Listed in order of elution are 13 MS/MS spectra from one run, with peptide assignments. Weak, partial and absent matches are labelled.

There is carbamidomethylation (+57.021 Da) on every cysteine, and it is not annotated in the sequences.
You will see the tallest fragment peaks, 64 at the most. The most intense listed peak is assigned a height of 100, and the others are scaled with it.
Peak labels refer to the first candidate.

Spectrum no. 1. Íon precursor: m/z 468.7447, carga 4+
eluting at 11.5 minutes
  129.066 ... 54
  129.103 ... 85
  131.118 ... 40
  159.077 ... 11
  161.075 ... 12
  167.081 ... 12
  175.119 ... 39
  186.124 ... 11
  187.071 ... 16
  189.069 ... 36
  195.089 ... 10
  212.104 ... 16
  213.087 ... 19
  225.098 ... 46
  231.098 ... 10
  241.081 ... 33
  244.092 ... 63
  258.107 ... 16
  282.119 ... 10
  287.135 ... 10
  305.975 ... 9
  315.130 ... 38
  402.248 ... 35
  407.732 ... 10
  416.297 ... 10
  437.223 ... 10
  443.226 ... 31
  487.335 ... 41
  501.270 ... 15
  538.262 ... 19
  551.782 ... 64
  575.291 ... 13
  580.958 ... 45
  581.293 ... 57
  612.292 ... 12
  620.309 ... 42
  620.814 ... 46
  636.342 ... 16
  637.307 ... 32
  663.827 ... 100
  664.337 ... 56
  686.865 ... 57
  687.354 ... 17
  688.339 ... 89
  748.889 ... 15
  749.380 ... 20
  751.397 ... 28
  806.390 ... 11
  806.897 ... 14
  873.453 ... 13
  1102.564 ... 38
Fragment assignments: none
Rank 1: no peptide assigned

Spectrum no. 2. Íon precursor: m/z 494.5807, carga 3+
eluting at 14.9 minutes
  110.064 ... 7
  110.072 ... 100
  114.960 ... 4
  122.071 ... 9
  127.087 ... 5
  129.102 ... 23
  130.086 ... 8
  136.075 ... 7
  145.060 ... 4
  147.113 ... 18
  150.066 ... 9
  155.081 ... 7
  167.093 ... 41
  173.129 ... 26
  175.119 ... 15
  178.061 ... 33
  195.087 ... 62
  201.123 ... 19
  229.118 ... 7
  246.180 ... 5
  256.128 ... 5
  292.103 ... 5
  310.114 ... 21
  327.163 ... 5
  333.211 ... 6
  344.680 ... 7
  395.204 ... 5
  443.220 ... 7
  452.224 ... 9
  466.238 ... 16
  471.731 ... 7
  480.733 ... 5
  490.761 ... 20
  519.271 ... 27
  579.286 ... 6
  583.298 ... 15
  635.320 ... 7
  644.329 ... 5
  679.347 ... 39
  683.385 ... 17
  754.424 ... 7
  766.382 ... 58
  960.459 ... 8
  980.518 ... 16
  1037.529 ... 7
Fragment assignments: y1 = 175.119, y3 = 395.204, y4 = 466.238, y7 = 679.347, y8 = 766.382, y9²⁺ = 452.224, y10 = 960.459, y10²⁺ = 480.733, y13²⁺ = 644.329, b2 = 195.087, b3 = 310.114, b6 = 579.286, y9-H2O²⁺ = 443.220, y10-H2O²⁺ = 471.731, y13-H2O²⁺ = 635.320, b3-H2O = 292.103, a2 = 167.093, internal SG = 145.060, internal DL-CO = 201.123, internal DL = 229.118, imm H = 110.072, imm Y = 136.075
Rank 1: GHDLVGHSGGVAGYR
ID confidence: high, 99%
Mass error: +2.1 ppm

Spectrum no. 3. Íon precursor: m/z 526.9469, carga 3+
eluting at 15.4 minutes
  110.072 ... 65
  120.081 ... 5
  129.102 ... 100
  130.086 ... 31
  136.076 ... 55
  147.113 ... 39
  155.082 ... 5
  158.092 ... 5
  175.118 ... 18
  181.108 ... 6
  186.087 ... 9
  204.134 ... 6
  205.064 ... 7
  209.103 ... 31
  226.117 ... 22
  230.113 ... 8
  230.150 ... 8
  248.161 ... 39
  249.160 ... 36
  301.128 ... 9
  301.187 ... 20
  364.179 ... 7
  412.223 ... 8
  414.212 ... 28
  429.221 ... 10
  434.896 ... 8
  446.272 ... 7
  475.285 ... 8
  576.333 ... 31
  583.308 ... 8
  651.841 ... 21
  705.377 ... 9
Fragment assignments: y1 = 147.113, y2 = 248.161, y5 = 475.285, y6 = 576.333, y7 = 705.377, y11²⁺ = 583.308, y12²⁺ = 651.841, y12³⁺ = 434.896, b3 = 414.212, y1-H2O = 129.102, y1-NH3 = 130.086, y2-H2O = 230.150, b7-NH3²⁺ = 429.221, a2 = 249.160, internal HA-CO = 181.108, internal HA = 209.103, internal TGA = 230.113, internal YH = 301.128, imm H = 110.072, imm F = 120.081, imm Y = 136.076
Rank 1: LYHAFNKETGAVTK
ID confidence: high, 99%
Mass error: -0.8 ppm

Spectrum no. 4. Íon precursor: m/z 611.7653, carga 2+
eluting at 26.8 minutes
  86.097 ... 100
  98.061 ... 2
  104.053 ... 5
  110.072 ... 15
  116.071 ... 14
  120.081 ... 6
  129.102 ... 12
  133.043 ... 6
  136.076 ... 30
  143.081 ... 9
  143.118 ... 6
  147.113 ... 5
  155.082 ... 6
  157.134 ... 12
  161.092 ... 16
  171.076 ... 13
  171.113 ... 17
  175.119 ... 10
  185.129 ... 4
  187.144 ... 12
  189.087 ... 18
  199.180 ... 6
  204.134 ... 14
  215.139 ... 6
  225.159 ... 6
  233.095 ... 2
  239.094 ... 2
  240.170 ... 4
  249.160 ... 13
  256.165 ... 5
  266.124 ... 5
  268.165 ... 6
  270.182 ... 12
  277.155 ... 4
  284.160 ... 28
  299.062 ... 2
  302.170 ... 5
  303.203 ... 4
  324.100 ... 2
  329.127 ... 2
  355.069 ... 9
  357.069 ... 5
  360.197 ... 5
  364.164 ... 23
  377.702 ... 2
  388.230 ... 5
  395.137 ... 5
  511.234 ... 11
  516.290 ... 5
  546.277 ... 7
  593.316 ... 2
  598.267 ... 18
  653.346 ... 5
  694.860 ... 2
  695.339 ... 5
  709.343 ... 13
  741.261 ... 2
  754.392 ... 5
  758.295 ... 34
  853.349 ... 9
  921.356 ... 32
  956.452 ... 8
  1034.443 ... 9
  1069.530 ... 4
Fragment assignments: y1 = 147.113, y2 = 204.134, y3 = 364.164, y4 = 511.234, y5 = 598.267, y6 = 758.295, y7 = 921.356, y8 = 1034.443, b2 = 189.087, b3 = 302.170, y1-H2O = 129.102, b2-H2O = 171.076, b3-H2O = 284.160, a2 = 161.092, internal TL-CO = 187.144, internal TL = 215.139, internal LY-CO = 249.160, internal LY = 277.155, internal YC = 324.100, internal CSF = 395.137, imm L/I = 86.097, imm F = 120.081, imm C(cam) = 133.043, imm Y = 136.076
Rank 1: STLYCSFCGK
ID confidence: high, 99%
Mass error: +0.2 ppm

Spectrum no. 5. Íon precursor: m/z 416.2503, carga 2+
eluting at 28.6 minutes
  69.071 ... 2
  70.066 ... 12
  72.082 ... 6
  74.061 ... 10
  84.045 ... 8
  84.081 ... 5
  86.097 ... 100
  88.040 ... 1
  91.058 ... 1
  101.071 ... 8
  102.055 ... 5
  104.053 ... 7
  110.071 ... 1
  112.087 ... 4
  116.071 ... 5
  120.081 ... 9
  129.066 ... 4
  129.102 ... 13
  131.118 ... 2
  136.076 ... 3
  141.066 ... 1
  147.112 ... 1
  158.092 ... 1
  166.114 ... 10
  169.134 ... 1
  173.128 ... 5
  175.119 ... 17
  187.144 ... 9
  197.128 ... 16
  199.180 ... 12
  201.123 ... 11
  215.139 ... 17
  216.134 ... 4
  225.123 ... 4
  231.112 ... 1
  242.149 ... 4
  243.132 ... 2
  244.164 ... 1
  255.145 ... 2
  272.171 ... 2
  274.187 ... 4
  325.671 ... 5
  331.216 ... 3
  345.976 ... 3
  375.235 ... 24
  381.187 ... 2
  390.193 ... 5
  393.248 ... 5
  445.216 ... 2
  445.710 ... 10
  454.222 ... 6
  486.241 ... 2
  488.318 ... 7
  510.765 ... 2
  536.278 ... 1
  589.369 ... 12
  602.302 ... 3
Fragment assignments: y1 = 175.119, y2 = 274.187, y3 = 375.235, y4 = 488.318, y5 = 589.369, b2 = 243.132, y1-NH3 = 158.092, b2-H2O = 225.123, a1 = 102.055, a2 = 215.139, internal TV-CO = 173.128, internal TV = 201.123, imm V = 72.082, imm T = 74.061, imm E-H2O = 84.045, imm L/I = 86.097, imm R-NH3 = 112.087
Rank 1: ELTITVR
ID confidence: high, 99%
Mass error: -0.1 ppm

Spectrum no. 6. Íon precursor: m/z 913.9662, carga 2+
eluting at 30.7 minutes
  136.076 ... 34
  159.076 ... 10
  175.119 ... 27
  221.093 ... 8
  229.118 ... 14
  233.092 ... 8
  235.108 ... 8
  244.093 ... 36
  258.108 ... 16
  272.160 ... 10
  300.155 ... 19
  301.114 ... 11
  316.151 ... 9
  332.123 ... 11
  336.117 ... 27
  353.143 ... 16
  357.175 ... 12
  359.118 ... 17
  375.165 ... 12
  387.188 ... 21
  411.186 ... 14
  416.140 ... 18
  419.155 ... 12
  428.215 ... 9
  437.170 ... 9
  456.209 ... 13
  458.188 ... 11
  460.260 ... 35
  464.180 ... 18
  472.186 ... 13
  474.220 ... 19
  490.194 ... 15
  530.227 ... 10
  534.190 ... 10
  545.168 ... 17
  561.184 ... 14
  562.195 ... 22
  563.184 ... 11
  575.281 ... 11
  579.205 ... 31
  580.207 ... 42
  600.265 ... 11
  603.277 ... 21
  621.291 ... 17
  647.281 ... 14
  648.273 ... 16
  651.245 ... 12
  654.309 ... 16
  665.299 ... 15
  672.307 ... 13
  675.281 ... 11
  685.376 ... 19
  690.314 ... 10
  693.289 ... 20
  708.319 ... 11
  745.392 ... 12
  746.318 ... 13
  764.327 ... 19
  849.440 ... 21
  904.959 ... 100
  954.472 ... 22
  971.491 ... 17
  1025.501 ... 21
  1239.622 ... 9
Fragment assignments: y1 = 175.119, y3 = 460.260, y4 = 575.281, y6 = 745.392, y8 = 971.491, y12²⁺ = 685.376, y16²⁺ = 849.440, b5 = 458.188, b7 = 672.307, y8-NH3 = 954.472, y9-NH3 = 1025.501, y11-NH3 = 1239.622, b7-H2O = 654.309, prec-H2O²⁺ = 904.959, internal AGE = 258.108, internal GEL = 300.155
Rank 1: EAAGELTIAPEAVDRER
ID confidence: high, 99%
Mass error: +0.5 ppm

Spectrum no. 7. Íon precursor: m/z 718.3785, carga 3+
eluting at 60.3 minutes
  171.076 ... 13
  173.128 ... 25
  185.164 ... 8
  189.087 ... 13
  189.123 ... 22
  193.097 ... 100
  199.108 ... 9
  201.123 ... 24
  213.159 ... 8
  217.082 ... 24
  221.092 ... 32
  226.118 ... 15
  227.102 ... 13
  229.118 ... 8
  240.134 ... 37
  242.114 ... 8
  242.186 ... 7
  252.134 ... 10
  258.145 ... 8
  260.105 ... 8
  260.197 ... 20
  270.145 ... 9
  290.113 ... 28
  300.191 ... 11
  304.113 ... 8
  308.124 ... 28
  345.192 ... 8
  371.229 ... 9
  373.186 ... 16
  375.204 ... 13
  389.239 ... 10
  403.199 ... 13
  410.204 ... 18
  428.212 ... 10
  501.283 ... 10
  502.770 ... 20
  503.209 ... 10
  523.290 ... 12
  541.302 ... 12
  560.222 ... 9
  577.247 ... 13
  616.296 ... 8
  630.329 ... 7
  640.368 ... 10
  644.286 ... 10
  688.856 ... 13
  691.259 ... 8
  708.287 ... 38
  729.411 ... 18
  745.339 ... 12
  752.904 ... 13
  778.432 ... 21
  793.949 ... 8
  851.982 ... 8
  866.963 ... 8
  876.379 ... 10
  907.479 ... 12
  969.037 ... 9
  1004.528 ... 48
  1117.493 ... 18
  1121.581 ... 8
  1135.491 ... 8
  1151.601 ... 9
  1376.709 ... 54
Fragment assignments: y2 = 260.197, y3 = 389.239, y6 = 778.432, y7 = 907.479, y8 = 1004.528, y8²⁺ = 502.770, y9 = 1151.601, y12 = 1376.709, y12²⁺ = 688.856, y13²⁺ = 752.904, y15²⁺ = 866.963, b2 = 221.092, b3 = 308.124, y2-H2O = 242.186, y3-H2O = 371.229, b3-H2O = 290.113, b4-H2O = 403.199, a2 = 193.097, internal SL-CO = 173.128, internal LV-CO = 185.164, internal PE-CO = 199.108, internal SL = 201.123, internal LV = 213.159, internal PGA = 226.118, internal PE = 227.102, internal VE = 229.118, internal EK-H2O = 240.134, internal EK = 258.145, internal SLV = 300.191, internal PGAF = 373.186, internal PEFEI = 616.296, internal PEFEIE = 745.339
Rank 1: GYSLVEKPGAFPEFEIELK
ID confidence: high, 99%
Mass error: +2.1 ppm

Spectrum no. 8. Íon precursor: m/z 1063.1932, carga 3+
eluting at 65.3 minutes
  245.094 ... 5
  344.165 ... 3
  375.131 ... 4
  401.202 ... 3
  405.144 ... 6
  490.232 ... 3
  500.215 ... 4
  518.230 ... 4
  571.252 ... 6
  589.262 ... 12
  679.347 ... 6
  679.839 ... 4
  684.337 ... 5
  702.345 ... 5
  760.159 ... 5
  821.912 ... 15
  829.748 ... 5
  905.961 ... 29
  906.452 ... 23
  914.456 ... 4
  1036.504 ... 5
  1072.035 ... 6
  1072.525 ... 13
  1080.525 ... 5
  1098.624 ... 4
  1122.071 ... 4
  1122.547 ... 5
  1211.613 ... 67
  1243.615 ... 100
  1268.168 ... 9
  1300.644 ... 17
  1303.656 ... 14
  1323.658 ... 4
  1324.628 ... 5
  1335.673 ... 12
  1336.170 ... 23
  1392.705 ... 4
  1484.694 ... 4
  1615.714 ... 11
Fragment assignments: y14²⁺ = 821.912, y16²⁺ = 905.961, y18²⁺ = 1036.504, y19²⁺ = 1072.035, y22²⁺ = 1243.615, y24²⁺ = 1335.673, b4 = 405.144, b5 = 518.230, b6 = 589.262, b7 = 702.345, y22-CH4SO²⁺ = 1211.613, b5-H2O = 500.215, b6-H2O = 571.252, b7-H2O = 684.337, a5 = 490.232, internal PM(+15.99) = 245.094, internal PM(+15.99)V = 344.165, internal DTLA = 401.202, y24²⁺+i = 1336.170
Rank 1: GMDTLALPM(+15.99)VANFPAPPTEEASTAIWRER
ID confidence: fairly high, 90%
Mass error: +3.1 ppm

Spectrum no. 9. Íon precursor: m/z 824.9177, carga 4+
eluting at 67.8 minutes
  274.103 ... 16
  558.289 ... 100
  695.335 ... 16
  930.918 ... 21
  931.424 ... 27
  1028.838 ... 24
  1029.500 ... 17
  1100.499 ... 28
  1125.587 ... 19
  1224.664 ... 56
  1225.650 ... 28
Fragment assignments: y5 = 558.289, y6 = 695.335, y9 = 1100.499, y16²⁺ = 930.918, y28³⁺ = 1028.838, b12 = 1224.664, internal SEG = 274.103, y16²⁺+i = 931.424
Rank 1: LVSSEVRPAVEGLVSEGLSTWFEEHPNEAK
ID confidence: low, 60%

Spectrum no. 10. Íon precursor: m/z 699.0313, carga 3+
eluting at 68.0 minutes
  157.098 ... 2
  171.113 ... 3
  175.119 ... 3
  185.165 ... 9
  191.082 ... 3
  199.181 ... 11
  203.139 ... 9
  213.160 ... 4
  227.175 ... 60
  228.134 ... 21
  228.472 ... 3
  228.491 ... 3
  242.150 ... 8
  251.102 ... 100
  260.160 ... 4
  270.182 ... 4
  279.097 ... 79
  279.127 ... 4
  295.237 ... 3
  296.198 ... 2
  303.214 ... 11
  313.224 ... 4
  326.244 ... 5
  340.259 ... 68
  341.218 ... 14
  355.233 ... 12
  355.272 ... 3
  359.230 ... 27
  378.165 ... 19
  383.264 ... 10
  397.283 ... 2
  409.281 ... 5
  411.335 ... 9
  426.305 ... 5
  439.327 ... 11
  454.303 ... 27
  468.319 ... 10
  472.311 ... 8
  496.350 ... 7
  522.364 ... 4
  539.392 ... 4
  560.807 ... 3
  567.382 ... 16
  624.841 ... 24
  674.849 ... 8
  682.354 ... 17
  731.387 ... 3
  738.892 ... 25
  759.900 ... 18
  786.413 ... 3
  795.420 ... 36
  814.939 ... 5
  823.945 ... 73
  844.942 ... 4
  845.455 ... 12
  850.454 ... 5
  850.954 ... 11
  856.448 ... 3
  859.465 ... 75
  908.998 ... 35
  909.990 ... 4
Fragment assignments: y2 = 303.214, y10²⁺ = 624.841, y11²⁺ = 682.354, y12²⁺ = 738.892, y14²⁺ = 823.945, y15²⁺ = 859.465, y16²⁺ = 908.998, b2 = 279.097, b3 = 378.165, y14-H2O²⁺ = 814.939, y15-H2O²⁺ = 850.454, y15-NH3²⁺ = 850.954, a2 = 251.102, internal VA = 171.113, internal LI-CO = 199.181, internal LI = 227.175, internal VAG = 228.134, internal AGL = 242.150, internal VAGL = 341.218, internal AGLI = 355.233
Rank 1: DYVAGLIDEFVELRGDRK
ID confidence: fairly high, 90%
Mass error: -1.2 ppm

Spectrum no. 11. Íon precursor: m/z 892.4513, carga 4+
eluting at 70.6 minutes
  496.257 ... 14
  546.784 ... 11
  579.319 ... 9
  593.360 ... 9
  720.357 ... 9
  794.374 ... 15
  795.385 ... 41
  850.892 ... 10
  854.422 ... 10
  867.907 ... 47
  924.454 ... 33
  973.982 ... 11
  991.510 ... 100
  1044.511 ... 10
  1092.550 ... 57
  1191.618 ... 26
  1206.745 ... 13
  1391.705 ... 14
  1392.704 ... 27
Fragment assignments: y5 = 579.319, y7 = 795.385, y9 = 991.510, y9²⁺ = 496.257, y10 = 1092.550, y10²⁺ = 546.784, y11 = 1191.618, y13 = 1391.705, b13²⁺ = 794.374, b14²⁺ = 867.907, b15²⁺ = 924.454, b16²⁺ = 973.982, y26-H2O²⁺ = 1392.704, b18-NH3²⁺ = 1044.511
Rank 1: HIQKEELATFTECFIVGTAAEVTPVSEVGEFK
ID confidence: fairly high, 90%
Mass error: +3.1 ppm

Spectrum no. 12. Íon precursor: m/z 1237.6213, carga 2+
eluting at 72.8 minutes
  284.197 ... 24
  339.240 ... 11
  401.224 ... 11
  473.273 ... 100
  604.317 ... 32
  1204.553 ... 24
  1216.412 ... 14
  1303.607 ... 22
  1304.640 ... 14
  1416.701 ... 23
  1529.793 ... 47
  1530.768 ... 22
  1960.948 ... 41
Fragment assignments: y4 = 473.273, y5 = 604.317, y11 = 1204.553, y12 = 1303.607, y13 = 1416.701, y14 = 1529.793, y18 = 1960.948, b3 = 284.197, internal LGMV = 401.224
Rank 1: ILGMVDGCVLLVDAEEGVMPQTK
ID confidence: fairly high, 90%
Mass error: +0.6 ppm

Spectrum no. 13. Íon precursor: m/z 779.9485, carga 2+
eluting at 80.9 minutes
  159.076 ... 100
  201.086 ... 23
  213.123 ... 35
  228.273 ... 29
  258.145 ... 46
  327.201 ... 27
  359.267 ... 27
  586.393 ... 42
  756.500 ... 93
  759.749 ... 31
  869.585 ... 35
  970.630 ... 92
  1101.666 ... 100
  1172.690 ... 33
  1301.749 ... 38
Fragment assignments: y3 = 359.267, y5 = 586.393, y7 = 756.500, y8 = 869.585, y9 = 970.630, y10 = 1101.666, y11 = 1172.690, y12 = 1301.749, b2 = 159.076, b3 = 258.145, internal EA = 201.086, internal VLN = 327.201
Rank 1: TGVEAMTLAVLNVLK
ID confidence: high, 99%
Mass error: +1.6 ppm

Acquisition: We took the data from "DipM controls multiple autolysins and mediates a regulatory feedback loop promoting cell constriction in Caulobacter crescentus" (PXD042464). The sample comes from Caulobacter vibrioides. The sample: strain: NA1000 derivative; material: cells; extract: anti-FLAG co-immunoprecipitation after formaldehyde crosslinking. Digested with trypsin. The spectra come from Q Exactive Plus, and fragmentation was by HCD.